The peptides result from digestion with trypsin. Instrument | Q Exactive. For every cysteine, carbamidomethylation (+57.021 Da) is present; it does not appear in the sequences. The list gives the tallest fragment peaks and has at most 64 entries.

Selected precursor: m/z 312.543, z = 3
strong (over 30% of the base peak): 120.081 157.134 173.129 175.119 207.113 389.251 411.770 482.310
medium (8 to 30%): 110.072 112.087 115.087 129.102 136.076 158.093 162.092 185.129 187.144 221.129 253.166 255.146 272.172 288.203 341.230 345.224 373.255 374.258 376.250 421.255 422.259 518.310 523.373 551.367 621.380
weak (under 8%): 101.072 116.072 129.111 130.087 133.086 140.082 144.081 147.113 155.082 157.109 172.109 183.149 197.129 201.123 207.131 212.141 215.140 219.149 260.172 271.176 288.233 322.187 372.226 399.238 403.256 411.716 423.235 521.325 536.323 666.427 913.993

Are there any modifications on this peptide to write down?
No reportable modification.

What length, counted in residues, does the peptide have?
Its length is 8 residues.

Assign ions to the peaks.
175.12 = y1 | 272.17 = y2 | 482.31 = y4 | 376.25 = y6++ | 411.77 = y7++ | 185.13 = b2 | 551.37 = b5 | 157.11 = y1-H2O | 158.09 = y1-NH3 | 255.15 = y2-NH3 | 621.38 = y5-NH3 | 403.26 = y7-NH3++ | 219.15 = b4-NH3++ | 157.13 = a2 | 523.37 = a5 | 341.23 = ALR internal | 112.09 = imm. R-NH3

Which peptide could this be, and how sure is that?
IALRPIPR, 0.99

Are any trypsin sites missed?
No missed cleavages.